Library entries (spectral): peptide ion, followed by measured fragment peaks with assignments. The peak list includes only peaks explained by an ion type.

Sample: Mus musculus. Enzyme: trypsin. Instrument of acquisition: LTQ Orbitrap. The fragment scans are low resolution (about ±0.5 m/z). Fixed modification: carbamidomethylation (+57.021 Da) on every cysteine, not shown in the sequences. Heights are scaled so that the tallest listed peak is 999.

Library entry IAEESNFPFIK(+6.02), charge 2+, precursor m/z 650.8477
266.2 42 y2
413.1 60 y3
443.3 69 b4
510.4 855 y4
558.7 117 y9^2+
626.2 36 b6-H2O
642.0 999 precursor-H2O^2+
771.4 161 y6
774.4 238 b7-NH3
791.2 299 b7
858.6 252 y7
987.5 228 y8
1035.5 39 b9
1116.4 293 y9
1148.5 401 b10
1149.7 39 b10 isotope
Confidence in the match: high

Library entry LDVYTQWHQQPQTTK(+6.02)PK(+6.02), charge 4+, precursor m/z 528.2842
229.1 77 b2
406.3 68 y7^2+
540.9 330 y13^3+
589.3 149 y14-H2O^3+
595.2 623 y14^3+
622.2 387 y15-H2O^3+
628.1 999 y15^3+
666.6 269 y16^3+
695.8 53 y11^2+
698.9 23 b11^2+
810.7 131 y13^2+
Confidence in the match: high

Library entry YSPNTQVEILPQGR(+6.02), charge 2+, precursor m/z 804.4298
462.2 49 b4
463.4 737 y4
546.3 26 b5-NH3
576.4 410 y5
670.4 156 y12-H2O^2+
673.4 33 b6-H2O
679.4 999 y12^2+
689.6 101 y6
690.7 20 y6 isotope
722.9 26 y13^2+
772.4 58 b7-H2O
773.2 22 b7-H2O isotope
790.3 51 b7
795.5 283 precursor-H2O^2+
818.5 181 y7
901.5 26 b8-H2O
917.6 221 y8
1014.4 101 b9-H2O
1015.3 58 b9-H2O isotope
1032.5 199 b9
1033.4 12 b9 isotope
1045.6 57 y9
1127.5 189 b10-H2O
1145.6 447 b10
1225.6 78 b11-NH3
1357.9 25 y12
1370.8 22 b12
Confidence in the match: high

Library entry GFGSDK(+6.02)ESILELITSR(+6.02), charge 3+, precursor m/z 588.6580
181.2 35 y1
268.2 276 y2
351.3 21 y3-H2O
362.8 20 y6^2+
369.3 736 y3
370.3 37 y3 isotope
455.4 20 b9-H2O^2+
464.3 102 b5 or b9^2+
482.3 934 y4
483.5 65 y4 isotope
520.8 159 b10^2+ or y14^3+
595.5 105 y5
598.5 30 b6
633.1 269 b12-H2O^2+
641.8 988 b12^2+
689.6 112 b13-H2O^2+
698.6 999 b13^2+
724.5 238 y6
725.4 36 y6 isotope
727.5 48 b7
739.9 174 b14-H2O^2+
748.9 884 b14^2+
780.7 97 y14^2+
783.4 121 b15-H2O^2+
792.5 281 b15^2+
837.6 39 y7
838.7 14 y7 isotope
927.4 154 b9
928.6 35 b9 isotope
Confidence in the match: high